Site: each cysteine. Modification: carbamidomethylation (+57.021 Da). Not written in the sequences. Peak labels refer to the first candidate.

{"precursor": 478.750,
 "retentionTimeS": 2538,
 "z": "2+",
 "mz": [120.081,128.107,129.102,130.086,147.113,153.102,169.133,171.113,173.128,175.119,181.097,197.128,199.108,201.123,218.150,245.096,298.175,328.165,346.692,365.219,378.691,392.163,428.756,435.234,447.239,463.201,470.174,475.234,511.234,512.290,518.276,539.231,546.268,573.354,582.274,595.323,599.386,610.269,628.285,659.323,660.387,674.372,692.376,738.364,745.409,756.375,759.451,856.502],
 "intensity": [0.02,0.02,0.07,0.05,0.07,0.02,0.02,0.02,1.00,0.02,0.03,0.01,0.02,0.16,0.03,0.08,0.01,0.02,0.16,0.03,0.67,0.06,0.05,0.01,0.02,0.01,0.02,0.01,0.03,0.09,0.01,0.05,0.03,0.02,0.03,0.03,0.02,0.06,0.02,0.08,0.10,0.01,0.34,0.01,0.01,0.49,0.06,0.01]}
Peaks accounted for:
| m/z | ion |
|---|---|
| 147.113 | y1 |
| 218.150 | y2 |
| 365.219 | y3 |
| 512.290 | y4 |
| 659.323 | y5 |
| 756.375 | y6 |
| 378.691 | y6²⁺ |
| 435.234 | y7²⁺ |
| 201.123 | b2 |
| 298.175 | b3 |
| 129.102 | y1-H2O |
| 130.086 | y1-NH3 |
| 595.323 | y5-CH4SO |
| 692.376 | y6-CH4SO |
| 346.692 | y6-CH4SO²⁺ |
| 173.128 | a2 |
| 245.096 | internal-PM(ox) |
| 392.163 | internal-PM(ox)F |
| 539.231 | internal-PM(ox)FF |
| 610.269 | internal-PM(ox)FFA |
| 120.081 | imm F |
First choice: SLPM(ox)FFAK
Estimated confidence: very high, 99%
PTMs: oxidation on M4; Formula: C46H69N9O11S; Calculated mass: 955.4837 Da; Share of listed intensity explained: 84%; Cleavages seen: 7 of 7; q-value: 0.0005; Precursor neutral mass: 955.485 Da
Apparently also in the isolation window: TPVSWLVR, charge 2, m/z 479.28; its peaks: y1 175.119, b2 199.108, y4 573.354, y5 660.387, y6 759.451, y7 856.502

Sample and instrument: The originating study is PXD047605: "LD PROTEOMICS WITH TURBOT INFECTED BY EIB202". The sample material stems from Scophthalmus maximus. Proteolysis was carried out with trypsin. Setup: Q Exactive HF, HCD.